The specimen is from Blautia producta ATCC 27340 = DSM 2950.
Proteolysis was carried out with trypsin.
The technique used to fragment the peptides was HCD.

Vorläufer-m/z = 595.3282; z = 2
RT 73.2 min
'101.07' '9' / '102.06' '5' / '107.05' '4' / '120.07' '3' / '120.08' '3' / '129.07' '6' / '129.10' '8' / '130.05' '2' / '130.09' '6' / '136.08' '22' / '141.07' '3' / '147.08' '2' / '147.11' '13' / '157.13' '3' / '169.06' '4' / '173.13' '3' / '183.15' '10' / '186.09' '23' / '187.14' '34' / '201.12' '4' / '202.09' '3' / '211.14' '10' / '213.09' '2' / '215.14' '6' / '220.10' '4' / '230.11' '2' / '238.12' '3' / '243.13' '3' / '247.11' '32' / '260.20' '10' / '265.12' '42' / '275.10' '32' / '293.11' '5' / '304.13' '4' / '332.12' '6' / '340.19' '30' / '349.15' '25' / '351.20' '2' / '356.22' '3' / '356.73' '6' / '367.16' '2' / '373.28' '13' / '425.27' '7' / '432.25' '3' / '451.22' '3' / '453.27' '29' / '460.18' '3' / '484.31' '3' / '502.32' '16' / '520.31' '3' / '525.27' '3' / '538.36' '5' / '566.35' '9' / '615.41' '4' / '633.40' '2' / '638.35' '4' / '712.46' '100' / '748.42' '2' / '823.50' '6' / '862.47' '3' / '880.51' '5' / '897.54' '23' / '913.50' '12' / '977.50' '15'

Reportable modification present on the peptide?
No, nothing to report.

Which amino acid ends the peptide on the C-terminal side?
Lysine, i.e. K.

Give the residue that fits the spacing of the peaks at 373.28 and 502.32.
The residue matching the gap of 129.04 is glutamate (E), residue mass 129.04.

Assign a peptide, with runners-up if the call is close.
EYGQPIEILK
Match confidence: firm

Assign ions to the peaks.
712.46: y6 | 265.12: a2 | 275.10: b2-H2O | 340.19: PIE internal | 453.27: PIEI internal | 349.15: YGQ internal | 897.54: y8 | 186.09: GQ internal | 136.08: imm(Y) | 502.32: y4 | 373.28: y3 | 147.11: y1 | 183.15: PI-CO internal | 260.20: y2 | 211.14: PI internal | 101.07: imm(Q) | 566.35: PIEIL internal | 129.10: y1-H2O | 332.12: b3-H2O | 215.14: IE-CO internal | 823.50: y7-NH3 | 356.73: y6++ | 130.09: y1-NH3 | 293.11: b2 | 102.06: a1 | 880.51: y8-NH3 | 615.41: y5 | 243.13: IE internal | 460.18: b4-H2O | 356.22: IEI internal | 484.31: y4-H2O

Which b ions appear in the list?
b2.

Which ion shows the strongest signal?
m/z 712.46 = y6; the last 6 residues (PIEILK), charge 1+.